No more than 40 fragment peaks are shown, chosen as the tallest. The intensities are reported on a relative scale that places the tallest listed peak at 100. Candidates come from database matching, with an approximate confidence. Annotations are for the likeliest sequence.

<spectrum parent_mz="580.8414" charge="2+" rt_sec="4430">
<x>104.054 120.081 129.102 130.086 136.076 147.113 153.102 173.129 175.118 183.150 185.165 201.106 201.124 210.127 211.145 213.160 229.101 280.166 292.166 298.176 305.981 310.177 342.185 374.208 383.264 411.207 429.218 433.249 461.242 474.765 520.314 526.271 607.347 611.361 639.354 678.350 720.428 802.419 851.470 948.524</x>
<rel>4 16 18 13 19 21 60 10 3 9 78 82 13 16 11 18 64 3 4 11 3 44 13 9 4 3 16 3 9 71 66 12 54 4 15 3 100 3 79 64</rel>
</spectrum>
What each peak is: 147.11 (y1), 310.18 (y2), 520.31 (y4), 607.35 (y5), 720.43 (y6), 851.47 (y7), 948.52 (y8), 474.77 (y8++), 213.16 (b2), 129.10 (y1-H2O), 130.09 (y1-NH3), 292.17 (y2-H2O), 185.17 (a2), 173.13 (internal IS-CO), 183.15 (internal PI-CO), 201.11 (internal PM-CO), 201.12 (internal IS), 211.15 (internal PI), 229.10 (internal PM), 280.17 (internal ISP-H2O), 298.18 (internal ISP), 342.19 (internal PMI), 374.21 (internal PIY), 429.22 (internal PMIS), 461.24 (internal SPIY), 526.27 (internal PMISP), 639.35 (internal PMISPI), 104.05 (imm M), 136.08 (imm Y)
Best hit: IVPMISPIYK
Certainty: 0.99
Modifications: none
Elemental formula: C56H93N11O13S
Calculated mass: 1159.6675 Da
Precursor error: +0.6 ppm
Share of listed intensity explained: 89%
Bonds covered: 7 of 9
From protein: Elongation factor G (EF-G) (fusA1, Q18CA6)
Taxon: Clostridioides difficile
Residues whose order the peaks leave open: I1-V2, P7-I8

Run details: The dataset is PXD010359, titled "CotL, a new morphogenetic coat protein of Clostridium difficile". The sample under study is from Clostridioides difficile 630. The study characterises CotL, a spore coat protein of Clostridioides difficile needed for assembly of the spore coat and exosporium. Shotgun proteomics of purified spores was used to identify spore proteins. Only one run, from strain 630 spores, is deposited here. Conditions of this sample: strain: 630; material: spores; extract: total spore proteins, urea 8 M. The peptides result from digestion with trypsin. Spectra were recorded on Q Exactive HF using HCD fragmentation.